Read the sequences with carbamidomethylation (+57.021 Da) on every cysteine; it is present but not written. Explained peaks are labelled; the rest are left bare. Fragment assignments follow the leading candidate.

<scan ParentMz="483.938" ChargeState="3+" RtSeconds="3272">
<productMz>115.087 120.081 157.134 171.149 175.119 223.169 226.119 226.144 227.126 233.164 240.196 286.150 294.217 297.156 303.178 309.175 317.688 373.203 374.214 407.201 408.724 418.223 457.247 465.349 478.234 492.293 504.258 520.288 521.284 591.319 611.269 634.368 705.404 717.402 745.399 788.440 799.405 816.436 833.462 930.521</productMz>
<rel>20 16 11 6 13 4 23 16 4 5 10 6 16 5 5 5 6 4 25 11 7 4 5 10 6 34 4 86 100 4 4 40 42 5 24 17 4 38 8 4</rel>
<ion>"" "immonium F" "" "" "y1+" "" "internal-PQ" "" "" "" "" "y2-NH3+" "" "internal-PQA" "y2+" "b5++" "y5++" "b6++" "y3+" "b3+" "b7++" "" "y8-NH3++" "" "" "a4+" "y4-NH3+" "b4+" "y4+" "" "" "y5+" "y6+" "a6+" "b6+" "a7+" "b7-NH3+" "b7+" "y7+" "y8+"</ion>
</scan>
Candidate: RYSIPQAIFAQR
Posterior probability: 99%
Next best: none close
Chemical formula: C66H104N20O17
Calculated mass: 1448.7888 Da
Explained intensity: 82%

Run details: The sample was prepared from Homo sapiens. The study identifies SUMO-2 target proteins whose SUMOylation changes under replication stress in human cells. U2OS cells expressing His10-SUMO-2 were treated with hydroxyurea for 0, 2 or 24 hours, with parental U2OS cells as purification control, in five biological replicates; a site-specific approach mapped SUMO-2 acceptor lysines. enzyme=trypsin. Ions fragmented via HCD.